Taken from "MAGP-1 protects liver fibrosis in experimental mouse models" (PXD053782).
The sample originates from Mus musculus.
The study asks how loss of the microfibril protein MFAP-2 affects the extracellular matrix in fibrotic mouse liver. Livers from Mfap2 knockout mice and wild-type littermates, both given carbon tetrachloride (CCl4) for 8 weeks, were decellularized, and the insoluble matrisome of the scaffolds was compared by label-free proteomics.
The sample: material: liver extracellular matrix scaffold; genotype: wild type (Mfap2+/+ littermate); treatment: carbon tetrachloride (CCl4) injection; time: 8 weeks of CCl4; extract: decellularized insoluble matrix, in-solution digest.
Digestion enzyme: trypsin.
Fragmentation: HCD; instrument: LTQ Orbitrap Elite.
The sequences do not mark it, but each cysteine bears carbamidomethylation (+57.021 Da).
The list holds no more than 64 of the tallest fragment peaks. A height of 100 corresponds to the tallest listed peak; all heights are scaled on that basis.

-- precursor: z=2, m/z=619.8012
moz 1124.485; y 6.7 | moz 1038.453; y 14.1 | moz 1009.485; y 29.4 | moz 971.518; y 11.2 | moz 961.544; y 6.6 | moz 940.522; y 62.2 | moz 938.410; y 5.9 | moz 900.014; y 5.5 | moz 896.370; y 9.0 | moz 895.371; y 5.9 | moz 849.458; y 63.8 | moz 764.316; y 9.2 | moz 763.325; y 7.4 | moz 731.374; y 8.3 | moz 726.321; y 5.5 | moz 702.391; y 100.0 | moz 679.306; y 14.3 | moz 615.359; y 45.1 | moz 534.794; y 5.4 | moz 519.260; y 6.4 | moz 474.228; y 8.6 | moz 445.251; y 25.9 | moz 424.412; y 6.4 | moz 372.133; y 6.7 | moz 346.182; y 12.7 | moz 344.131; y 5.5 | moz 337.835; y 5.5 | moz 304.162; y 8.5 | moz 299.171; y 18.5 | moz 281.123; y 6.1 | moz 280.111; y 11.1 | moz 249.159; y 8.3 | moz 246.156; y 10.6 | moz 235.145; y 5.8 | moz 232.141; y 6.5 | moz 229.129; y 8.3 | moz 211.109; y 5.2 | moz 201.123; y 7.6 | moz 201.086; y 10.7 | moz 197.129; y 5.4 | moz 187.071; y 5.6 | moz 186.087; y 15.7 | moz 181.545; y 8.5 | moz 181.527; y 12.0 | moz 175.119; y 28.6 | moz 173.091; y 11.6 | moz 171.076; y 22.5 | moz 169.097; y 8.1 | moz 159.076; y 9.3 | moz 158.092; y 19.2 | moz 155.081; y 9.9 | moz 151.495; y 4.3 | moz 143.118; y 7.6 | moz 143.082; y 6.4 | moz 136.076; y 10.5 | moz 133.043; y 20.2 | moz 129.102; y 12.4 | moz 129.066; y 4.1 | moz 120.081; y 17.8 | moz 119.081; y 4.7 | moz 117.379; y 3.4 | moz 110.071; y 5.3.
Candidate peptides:
1. AGTCFSGLVNGR, probability 99%
Mods: only the fixed ones | Formula: C51H83N17O17S | Calculated mass: 1237.5874 Da | Mass error: +0.4 ppm | Intensity explained: 46% | Bond coverage: 9 of 11 | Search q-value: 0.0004 | From protein: Fibrillin-2 (Fbn2, Q61555) | Protein positions: 363-374 | Observed mass: 1237.588 Da
What each peak is: y1 (175.12), y2 (232.14), y3 (346.18), y4 (445.25), y6 (615.36), y7 (702.39), y8 (849.46), y9 (1009.49), b2 (129.07), y1-NH3 (158.09), b4-H2O (372.13), int GT (159.08), imm F (120.08), imm C(cam) (133.04)